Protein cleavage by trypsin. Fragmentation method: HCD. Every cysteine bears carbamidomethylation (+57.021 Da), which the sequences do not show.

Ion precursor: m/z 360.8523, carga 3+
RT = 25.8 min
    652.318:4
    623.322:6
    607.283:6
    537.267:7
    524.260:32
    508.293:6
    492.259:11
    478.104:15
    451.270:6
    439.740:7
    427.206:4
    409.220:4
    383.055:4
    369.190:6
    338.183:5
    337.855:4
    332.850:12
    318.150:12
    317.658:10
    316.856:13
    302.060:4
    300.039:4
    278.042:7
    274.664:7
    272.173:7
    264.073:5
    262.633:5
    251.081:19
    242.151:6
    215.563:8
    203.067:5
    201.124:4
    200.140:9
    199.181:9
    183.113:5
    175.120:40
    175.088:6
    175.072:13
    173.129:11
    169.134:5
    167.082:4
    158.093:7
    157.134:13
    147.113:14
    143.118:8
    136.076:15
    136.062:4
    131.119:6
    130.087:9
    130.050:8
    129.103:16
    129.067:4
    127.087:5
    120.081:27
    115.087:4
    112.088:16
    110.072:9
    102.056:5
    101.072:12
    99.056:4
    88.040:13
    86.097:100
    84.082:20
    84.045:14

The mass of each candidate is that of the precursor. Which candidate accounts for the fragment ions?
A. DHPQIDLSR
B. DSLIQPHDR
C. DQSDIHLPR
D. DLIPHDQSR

B.

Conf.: 0.98
Peak identities: Imm-Q-NH3 84.045; Imm-L/I 86.097; a1 88.040; Imm-Q 101.072; Imm-H 110.072; Imm-R-NH3 112.088; y1-NH3 158.093; a2 175.072; y1 175.120; b2 203.067; y4^2 262.633; y5-H2O^2 317.658; y5-NH3^2 318.150; y3 427.206; y4 524.260; y5 652.318